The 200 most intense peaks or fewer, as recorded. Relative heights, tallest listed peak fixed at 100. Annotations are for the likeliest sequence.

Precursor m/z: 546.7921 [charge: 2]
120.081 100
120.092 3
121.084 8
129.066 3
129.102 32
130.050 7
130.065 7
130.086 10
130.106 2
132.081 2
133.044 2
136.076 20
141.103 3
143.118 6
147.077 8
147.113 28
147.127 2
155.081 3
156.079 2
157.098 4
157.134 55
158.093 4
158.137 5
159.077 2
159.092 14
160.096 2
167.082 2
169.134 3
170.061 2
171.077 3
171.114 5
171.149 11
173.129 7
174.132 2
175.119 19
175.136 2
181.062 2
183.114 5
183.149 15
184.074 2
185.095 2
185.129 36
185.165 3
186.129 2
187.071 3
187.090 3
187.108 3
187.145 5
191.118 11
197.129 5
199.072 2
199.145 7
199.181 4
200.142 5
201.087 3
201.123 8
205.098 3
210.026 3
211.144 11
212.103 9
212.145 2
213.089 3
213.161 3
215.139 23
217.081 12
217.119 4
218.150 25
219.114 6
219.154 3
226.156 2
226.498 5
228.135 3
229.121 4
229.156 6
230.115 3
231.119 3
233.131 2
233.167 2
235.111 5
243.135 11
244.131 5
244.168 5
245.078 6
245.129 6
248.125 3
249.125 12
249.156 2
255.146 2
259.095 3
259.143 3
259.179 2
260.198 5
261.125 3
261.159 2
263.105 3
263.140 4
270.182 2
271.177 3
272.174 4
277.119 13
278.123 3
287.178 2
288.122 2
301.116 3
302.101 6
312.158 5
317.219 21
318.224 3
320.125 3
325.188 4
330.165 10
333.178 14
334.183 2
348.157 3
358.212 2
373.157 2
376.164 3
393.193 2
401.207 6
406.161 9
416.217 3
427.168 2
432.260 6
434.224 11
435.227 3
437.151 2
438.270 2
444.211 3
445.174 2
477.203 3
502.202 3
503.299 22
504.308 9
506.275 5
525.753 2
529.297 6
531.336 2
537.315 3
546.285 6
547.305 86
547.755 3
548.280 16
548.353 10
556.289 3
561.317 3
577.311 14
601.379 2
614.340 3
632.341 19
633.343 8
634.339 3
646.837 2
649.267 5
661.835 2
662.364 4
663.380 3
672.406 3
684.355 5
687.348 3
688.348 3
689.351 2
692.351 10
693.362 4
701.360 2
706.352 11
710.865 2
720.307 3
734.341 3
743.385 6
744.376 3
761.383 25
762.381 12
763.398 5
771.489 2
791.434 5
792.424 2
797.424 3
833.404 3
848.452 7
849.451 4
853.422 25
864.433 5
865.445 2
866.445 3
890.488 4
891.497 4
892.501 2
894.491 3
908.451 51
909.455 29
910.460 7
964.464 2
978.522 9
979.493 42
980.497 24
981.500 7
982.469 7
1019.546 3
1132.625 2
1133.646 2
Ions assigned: 147.11 is y1; 260.20 is y2; 317.22 is y3; 503.30 is y4; 632.34 is y5; 761.38 is y6; 908.45 is y7; 979.49 is y8; 185.13 is b2; 129.10 is y1-H2O; 130.09 is y1-NH3; 157.13 is a2; 143.12 is internal GL-CO; 171.11 is internal GL; 191.12 is internal AF-CO; 219.11 is internal AF; 249.13 is internal FE-CO; 259.10 is internal EE; 277.12 is internal FE; 348.16 is internal AFE; 406.16 is internal FEE; 445.17 is internal EEW; 120.08 is imm F; 159.09 is imm W; 121.08 is imm F isotope; 158.14 is a2 isotope; 160.10 is imm W isotope; 278.12 is internal FE isotope; 318.22 is y3 isotope; 633.34 is y5 isotope; 762.38 is y6 isotope; 909.46 is y7 isotope; 910.46 is y7 2nd isotope; 980.50 is y8 isotope; 981.50 is y8 2nd isotope
Assignment: IAFEEWGLK
Reliability: 99%
Chemical formula: C53H77N11O14
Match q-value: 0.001
Measured neutral mass: 1091.570 Da

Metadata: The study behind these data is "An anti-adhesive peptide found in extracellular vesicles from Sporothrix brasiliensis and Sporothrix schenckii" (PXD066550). This one is from Sporothrix sp. Digestion of the proteins employed trypsin. Instrument: Orbitrap Exploris 480 (fragmentation by HCD).